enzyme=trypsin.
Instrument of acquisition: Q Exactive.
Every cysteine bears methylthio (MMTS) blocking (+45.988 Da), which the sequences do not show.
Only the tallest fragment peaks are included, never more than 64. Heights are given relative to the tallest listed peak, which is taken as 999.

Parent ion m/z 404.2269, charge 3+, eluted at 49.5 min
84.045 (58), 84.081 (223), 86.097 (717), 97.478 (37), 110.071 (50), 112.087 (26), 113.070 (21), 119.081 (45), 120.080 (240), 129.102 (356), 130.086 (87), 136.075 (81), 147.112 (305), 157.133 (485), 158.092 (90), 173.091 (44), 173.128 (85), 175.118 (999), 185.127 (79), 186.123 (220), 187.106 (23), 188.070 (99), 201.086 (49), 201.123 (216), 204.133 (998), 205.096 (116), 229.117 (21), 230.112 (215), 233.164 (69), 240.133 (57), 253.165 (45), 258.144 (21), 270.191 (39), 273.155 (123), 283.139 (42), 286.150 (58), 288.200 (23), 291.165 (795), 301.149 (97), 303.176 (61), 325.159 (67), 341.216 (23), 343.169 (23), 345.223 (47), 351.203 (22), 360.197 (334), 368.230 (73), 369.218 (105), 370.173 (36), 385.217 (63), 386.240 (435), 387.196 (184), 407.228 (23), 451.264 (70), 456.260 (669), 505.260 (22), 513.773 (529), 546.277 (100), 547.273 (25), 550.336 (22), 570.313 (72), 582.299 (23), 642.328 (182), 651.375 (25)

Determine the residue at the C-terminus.
R, arginine.

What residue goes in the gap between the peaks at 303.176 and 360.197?
The observed gap, 57.021, agrees with the residue mass of glycine (G), 57.021.

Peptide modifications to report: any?
Modifications to report: none.

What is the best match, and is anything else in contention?
ALDLRPGQGQR, firm, 99%

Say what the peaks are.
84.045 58 immonium Q-NH3
84.081 223 none
86.097 717 immonium L/I
97.478 37 none
110.071 50 none
112.087 26 immonium R-NH3
113.070 21 none
119.081 45 none
120.080 240 none
129.102 356 none
130.086 87 none
136.075 81 none
147.112 305 none
157.133 485 a2
158.092 90 y1-NH3
173.091 44 none
173.128 85 none
175.118 999 y1
185.127 79 b2
186.123 220 none
187.106 23 none
188.070 99 none
201.086 49 none
201.123 216 int LD-CO
204.133 998 none
205.096 116 none
229.117 21 int LD
230.112 215 none
233.164 69 none
240.133 57 none
253.165 45 none
258.144 21 none
270.191 39 int LR
273.155 123 none
283.139 42 int PGQ
286.150 58 y2-NH3
288.200 23 none
291.165 795 none
301.149 97 none
303.176 61 y2
325.159 67 none
341.216 23 none
343.169 23 y3-NH3
345.223 47 none
351.203 22 none
360.197 334 y3
368.230 73 none
369.218 105 none
370.173 36 none
385.217 63 int DLR
386.240 435 none
387.196 184 none
407.228 23 none
451.264 70 none
456.260 669 y8(2+)
505.260 22 y9-NH3(2+)
513.773 529 y9(2+)
546.277 100 none
547.273 25 none
550.336 22 none
570.313 72 y10(2+)
582.299 23 none
642.328 182 y6
651.375 25 none

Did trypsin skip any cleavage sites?
Zero.

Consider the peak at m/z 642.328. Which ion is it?
The signal at m/z 642.328 is annotated y6: the last 6 residues (PGQGQR), charge 1+.

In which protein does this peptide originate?
Cyclin-dependent kinase 1 (CDC28, P00546), residues 25 to 35.